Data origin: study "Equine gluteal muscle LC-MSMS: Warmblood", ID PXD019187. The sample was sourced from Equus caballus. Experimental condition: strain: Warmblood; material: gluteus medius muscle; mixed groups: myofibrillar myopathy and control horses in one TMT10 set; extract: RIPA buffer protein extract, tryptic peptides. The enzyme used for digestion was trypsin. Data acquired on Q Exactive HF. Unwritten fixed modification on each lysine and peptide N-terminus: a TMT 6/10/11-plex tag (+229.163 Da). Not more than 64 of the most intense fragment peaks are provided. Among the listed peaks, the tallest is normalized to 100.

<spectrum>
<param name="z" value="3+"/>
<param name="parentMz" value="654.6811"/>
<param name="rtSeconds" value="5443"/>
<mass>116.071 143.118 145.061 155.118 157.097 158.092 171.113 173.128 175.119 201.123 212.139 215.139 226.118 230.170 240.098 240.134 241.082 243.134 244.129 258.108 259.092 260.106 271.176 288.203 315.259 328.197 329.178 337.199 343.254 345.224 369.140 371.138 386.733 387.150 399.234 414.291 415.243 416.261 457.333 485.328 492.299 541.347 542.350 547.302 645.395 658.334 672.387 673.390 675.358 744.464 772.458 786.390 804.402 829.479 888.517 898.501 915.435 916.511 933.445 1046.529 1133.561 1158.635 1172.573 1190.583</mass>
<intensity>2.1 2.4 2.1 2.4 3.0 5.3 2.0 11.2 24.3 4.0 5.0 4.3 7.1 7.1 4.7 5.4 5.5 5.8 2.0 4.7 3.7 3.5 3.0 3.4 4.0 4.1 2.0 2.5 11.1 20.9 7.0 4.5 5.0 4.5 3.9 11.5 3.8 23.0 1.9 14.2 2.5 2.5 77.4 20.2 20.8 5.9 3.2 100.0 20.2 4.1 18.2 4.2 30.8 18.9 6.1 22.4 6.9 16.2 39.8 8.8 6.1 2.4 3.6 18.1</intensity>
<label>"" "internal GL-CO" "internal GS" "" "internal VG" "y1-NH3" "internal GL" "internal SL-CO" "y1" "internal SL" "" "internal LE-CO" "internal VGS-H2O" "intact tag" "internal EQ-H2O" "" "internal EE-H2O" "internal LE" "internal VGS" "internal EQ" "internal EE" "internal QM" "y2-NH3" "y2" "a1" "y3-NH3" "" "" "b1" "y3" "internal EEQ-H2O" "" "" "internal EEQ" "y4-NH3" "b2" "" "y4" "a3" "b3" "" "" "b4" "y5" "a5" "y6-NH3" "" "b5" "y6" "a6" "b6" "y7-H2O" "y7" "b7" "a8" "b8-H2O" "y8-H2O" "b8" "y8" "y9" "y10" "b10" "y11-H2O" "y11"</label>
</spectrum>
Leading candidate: LAAGMVGSLEEQMAGLR (very strong)
PTMs: only the fixed ones | Share of listed intensity explained: 94% | Cleavages seen: 16 of 16 | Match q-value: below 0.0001